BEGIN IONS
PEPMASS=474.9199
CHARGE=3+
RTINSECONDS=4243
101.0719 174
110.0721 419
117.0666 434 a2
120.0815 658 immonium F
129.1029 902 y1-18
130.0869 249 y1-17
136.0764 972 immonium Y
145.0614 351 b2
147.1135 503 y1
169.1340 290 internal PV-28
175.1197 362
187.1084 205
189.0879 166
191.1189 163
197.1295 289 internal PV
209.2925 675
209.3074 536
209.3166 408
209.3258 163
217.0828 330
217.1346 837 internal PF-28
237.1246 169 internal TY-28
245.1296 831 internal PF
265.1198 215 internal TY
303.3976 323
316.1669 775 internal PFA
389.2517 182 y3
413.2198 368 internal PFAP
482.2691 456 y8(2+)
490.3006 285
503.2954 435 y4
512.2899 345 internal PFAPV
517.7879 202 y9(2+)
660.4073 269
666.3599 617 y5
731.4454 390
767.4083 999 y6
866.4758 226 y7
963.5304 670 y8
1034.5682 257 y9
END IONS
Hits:
* GSPFAPVTYNNKK | 99%
Precursor mass error: +5.3 ppm
Intensity explained: 72%
Bonds covered: 9 of 12
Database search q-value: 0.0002
Measured neutral mass: 1421.738 Da
Residues whose order the peaks leave open: G1-S2, P3-F4, N11-K12

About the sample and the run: The sample material stems from Drosophila melanogaster. Cleavage enzyme: trypsin. Fragmented using HCD.